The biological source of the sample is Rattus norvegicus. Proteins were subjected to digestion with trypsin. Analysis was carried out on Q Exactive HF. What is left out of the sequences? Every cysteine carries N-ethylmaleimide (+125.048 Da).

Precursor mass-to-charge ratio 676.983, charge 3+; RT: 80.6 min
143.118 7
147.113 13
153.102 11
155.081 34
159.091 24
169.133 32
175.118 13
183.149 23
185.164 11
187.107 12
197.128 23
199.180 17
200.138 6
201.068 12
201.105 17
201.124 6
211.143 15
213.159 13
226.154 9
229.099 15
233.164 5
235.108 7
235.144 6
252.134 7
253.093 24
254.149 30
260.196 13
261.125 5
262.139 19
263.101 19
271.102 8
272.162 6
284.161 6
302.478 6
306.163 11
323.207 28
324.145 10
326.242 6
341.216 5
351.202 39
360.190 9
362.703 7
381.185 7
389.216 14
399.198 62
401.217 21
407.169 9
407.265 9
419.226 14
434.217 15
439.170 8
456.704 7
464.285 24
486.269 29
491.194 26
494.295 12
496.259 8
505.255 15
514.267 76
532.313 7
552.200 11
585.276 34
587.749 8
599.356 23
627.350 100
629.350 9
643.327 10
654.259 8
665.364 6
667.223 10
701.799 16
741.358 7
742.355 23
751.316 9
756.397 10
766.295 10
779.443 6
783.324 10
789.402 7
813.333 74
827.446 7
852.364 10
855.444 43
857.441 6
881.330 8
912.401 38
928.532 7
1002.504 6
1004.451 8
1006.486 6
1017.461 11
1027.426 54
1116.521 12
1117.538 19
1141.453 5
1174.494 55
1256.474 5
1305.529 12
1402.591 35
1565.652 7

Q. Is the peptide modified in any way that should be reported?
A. Modifications to report: none.

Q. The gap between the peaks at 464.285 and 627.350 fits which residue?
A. Here the gap is 163.065, a match for tyrosine (Y) with its residue mass of 163.063.

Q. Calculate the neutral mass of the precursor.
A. From (m/z − 1.00728) × 3 we get 2027.927 Da.

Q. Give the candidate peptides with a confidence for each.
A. LPGPVYPMFDVCWHDK - almost certain, 99%

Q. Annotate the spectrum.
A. 627.350 -> b6, 514.267 -> internal PGPVY, 813.333 -> y5, 399.198 -> y3, 1174.494 -> y8, 1027.426 -> y7, 855.444 -> b8, 351.202 -> internal PGPV, 912.401 -> y6, 1402.591 -> y10, 155.081 -> internal PG, 585.276 -> y4, 169.133 -> internal PV-CO, 254.149 -> internal GPV, 491.194 -> internal PMFD, 253.093 -> internal HD, 464.285 -> b5, 159.091 -> immonium W, 599.356 -> a6, 183.149 -> a2, 197.128 -> internal PV, 1117.538 -> b10, 262.139 -> y2, 263.101 -> internal FD, 201.105 -> internal PM-CO, 701.799 -> y10^2, 229.099 -> internal PM, 211.143 -> b2, 147.113 -> y1, 1305.529 -> y9, 552.200 -> internal CWH, 667.223 -> internal CWHD, 783.324 -> y11^2, 324.145 -> internal WH, 360.190 -> internal PVY, 407.169 -> y5^2, 587.749 -> y8^2, 439.170 -> internal WHD, 381.185 -> y3-H2O, 252.134 -> internal PGP, 1565.652 -> y11, 235.108 -> internal FD-CO, 456.704 -> y6^2, 827.446 -> a8, 1002.504 -> b9

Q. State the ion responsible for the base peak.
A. The m/z 627.350 peak is b6, meaning the first 6 residues (LPGPVY), charge 1+.

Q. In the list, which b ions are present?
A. b2, b5, b6, b8, b9 and b10.

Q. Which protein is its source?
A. Tripartite motif-containing protein 72 (Trim72, A0JPQ4), residues 445 to 460.

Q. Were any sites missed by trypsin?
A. None.